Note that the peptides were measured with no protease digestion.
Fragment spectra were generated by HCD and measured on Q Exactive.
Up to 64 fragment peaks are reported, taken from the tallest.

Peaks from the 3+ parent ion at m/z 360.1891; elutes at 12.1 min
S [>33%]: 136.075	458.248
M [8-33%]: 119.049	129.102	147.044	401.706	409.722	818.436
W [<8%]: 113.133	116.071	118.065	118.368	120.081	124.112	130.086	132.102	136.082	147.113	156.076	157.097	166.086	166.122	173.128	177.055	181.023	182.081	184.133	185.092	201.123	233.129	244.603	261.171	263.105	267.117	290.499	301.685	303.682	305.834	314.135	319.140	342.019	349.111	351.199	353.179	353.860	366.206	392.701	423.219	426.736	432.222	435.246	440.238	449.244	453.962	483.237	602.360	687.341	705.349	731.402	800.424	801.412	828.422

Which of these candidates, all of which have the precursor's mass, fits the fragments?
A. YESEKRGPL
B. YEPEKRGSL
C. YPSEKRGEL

Candidate C.

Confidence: confident
Annotation:
  132.102 y1
  136.075 imm. Y
  157.097 internal PS-CO
  185.092 internal PS
  233.129 a2
  301.685 y5(2+)
  305.834 y8(3+)
  314.135 internal PSE
  366.206 y6(2+)
  409.722 y7(2+)
  449.244 y8-H2O(2+)
  458.248 y8(2+)
  602.360 y5
  731.402 y6
  800.424 y7-H2O
  801.412 y7-NH3
  818.436 y7